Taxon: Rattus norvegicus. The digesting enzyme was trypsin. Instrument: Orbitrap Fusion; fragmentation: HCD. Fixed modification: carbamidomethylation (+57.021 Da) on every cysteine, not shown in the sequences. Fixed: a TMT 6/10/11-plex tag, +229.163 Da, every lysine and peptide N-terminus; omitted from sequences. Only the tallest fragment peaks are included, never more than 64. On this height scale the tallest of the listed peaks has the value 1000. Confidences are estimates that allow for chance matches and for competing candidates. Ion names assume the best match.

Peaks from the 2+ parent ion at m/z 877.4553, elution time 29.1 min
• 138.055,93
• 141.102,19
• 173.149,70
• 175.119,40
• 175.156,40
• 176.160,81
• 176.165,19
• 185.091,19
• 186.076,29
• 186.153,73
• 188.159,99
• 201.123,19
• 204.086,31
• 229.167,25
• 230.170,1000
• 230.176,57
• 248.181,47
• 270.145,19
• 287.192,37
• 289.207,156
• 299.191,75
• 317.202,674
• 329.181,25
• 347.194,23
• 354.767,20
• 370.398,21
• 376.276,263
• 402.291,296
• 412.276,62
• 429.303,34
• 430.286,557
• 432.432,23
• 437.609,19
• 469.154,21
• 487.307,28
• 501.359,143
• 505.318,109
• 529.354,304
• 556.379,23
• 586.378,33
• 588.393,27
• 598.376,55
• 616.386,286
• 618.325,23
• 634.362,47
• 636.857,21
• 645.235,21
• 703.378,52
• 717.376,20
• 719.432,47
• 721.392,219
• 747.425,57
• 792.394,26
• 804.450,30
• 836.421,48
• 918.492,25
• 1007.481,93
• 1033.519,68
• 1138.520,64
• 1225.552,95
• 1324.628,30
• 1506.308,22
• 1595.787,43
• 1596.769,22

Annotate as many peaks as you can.
376.276 y1 +K; 505.318 y2 +E; 634.362 y3 +E; 721.392 y4 +S; 836.421 y5 +D; 1007.481 y7 +GN; 1138.520 y8 +M; 1225.552 y9 +S; 1324.628 y10 +V; 317.202 b1 +S; 430.286 b2 +L; 529.354 b3 +V; 616.386 b4 +S; 747.425 b5 +M; 804.450 b6 +G; 918.492 b7 +N; 1033.519 b8 +D; 487.307 y2-H2O; 703.378 y4-H2O; 412.276 b2-H2O; 598.376 b4-H2O; 289.207 a1; 402.291 a2; 501.359 a3; 588.393 a4; 719.432 a5; 230.170 cleaved tag

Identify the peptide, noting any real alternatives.
SLVSMGNDSEEK, very strong, 99%

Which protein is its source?
Zinc finger ZZ-type and EF-hand domain containing 1 (Zzef1, D3ZG78), residues 1392 to 1403 (not unique: other genes encoding it, 1).

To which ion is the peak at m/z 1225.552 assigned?
The peak at m/z 1225.552 is y9: the last 9 residues (SMGNDSEEK), charge 1+.

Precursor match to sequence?
m/z (calc) = 877.4558; error = -0.5 ppm.